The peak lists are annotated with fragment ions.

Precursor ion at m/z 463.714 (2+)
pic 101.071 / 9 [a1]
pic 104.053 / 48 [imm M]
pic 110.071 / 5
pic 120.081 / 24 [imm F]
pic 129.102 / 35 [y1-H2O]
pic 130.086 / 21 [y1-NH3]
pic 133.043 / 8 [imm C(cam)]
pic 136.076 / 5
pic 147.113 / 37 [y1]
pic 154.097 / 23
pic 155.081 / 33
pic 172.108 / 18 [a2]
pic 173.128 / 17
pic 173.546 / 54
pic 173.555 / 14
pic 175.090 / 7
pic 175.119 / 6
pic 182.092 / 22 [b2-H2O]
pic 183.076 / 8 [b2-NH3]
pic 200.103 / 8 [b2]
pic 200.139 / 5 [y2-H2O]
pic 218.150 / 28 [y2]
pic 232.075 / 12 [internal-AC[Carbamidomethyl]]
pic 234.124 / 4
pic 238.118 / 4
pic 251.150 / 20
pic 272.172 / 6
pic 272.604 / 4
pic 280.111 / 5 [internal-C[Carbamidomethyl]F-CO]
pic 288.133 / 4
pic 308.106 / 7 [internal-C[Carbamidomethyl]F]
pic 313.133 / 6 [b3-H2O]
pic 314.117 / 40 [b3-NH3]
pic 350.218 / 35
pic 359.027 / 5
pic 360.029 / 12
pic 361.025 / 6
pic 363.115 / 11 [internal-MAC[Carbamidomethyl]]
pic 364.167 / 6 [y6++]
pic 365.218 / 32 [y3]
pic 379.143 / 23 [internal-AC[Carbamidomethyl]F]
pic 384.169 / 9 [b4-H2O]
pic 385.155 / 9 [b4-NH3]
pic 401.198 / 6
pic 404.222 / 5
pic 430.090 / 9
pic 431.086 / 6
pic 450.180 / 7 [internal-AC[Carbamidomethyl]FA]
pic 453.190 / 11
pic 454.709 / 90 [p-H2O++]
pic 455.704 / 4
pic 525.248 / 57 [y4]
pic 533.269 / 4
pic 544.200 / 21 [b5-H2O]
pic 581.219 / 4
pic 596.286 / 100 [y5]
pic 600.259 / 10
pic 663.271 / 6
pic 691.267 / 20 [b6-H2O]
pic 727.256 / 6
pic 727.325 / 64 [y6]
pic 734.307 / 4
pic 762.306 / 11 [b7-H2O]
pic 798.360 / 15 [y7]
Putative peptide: QAMAC[Carbamidomethyl]FAK, very strong
Mods: carbamidomethylation on C5
Monoisotopic mass: 925.4150 Da
Cleavages seen: 7 of 7
Taxon: Mus musculus
Residues the ladder does not order: none

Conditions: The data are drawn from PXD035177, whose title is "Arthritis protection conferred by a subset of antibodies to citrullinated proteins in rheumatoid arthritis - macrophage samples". Source organism: Mus musculus. The sample: material: macrophage protein extract; treatment: LPS stimulation overnight; dose: 500 ng/ml LPS; extract: immunoprecipitation with biotinylated monoclonal antibody. The digest was prepared with trypsin. Instrument and fragmentation method: Orbitrap Fusion Lumos, HCD.